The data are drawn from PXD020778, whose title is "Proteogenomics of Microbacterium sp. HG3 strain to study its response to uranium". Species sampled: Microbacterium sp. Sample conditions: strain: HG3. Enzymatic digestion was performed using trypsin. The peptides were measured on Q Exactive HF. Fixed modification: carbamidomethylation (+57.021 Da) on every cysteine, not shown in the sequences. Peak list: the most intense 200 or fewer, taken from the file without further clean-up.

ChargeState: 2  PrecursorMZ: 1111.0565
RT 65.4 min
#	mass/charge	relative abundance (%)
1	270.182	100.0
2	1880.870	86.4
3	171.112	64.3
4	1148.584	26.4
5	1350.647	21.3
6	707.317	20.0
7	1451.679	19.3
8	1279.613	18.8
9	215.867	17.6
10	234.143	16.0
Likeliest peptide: GLVAPGSSTTAMLTVQNETESK (confidence 90%)
Modifications: none
Explained intensity: 95%
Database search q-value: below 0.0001
Precursor neutral mass: 2220.098 Da
Residues the ladder does not order: G1-L2, P5-T9, L13-Q16, N17-E20, S21-K22
Peak annotations:
  234.143 y2
  707.317 y6
  1148.584 y10
  1279.613 y11
  1350.647 y12
  1451.679 y13
  1880.870 y18
  171.112 b2
  270.182 b3